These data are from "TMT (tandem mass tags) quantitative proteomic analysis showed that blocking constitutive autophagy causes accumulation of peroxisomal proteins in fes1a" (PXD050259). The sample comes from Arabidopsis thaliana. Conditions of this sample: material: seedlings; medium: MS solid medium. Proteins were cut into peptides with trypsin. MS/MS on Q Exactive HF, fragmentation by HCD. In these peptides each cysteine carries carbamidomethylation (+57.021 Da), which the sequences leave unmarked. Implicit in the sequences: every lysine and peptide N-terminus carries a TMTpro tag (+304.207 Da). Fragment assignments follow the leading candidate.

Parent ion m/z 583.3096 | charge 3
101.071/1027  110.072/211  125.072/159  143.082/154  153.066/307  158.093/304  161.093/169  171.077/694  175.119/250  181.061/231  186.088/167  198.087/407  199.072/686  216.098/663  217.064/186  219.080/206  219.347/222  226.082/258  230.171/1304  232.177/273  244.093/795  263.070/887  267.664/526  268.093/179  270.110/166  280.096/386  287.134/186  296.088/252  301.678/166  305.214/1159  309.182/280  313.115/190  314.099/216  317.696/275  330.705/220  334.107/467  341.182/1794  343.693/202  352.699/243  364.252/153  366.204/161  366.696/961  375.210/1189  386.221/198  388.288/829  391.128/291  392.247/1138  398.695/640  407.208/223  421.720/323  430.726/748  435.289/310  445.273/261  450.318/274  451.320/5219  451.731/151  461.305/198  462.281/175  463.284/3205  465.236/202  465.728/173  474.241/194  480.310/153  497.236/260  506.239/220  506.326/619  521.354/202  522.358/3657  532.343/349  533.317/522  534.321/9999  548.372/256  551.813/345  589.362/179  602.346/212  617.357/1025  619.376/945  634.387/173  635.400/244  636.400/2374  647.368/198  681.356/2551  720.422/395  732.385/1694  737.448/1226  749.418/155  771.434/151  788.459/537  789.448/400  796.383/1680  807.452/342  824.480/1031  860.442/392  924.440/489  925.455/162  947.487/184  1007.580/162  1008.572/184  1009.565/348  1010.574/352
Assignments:
  534.321 b3+
  451.320 y1+
  522.358 y2+
  463.284 b2+
  681.356 b4+
  636.400 y3+
  732.385 b5-CH4SO+
  796.383 b5+
  737.448 y4+
  305.214 tag ion
  392.247 b1+
  824.480 y5+
  101.071 imm Q
  617.357 b4-CH4SO+
  619.376 y3-NH3+
  263.070 internal M(+15.99)D
  244.093 internal DQ
  216.098 internal QS
  506.326 a3+
  924.440 b6+
  334.107 internal AM(+15.99)D
  198.087 internal QS-H2O
  720.422 y4-NH3+
  860.442 b6-CH4SO+
  807.452 y5-NH3+
  435.289 a2+
  158.093 internal NA-CO
  391.128 internal M(+15.99)DQ
  445.273 b2-H2O+
  219.080 internal AM(+15.99)
  287.134 internal TNA
  186.088 internal NA
  143.082 internal AA
  364.252 a1+
Leading candidate: SAAM(+15.99)DQSTNAK (confidence 99%)
Monoisotopic mass: 1746.9067 Da
Backbone bonds with an ion: 10 of 10
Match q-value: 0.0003
Order not shown by the fragments: none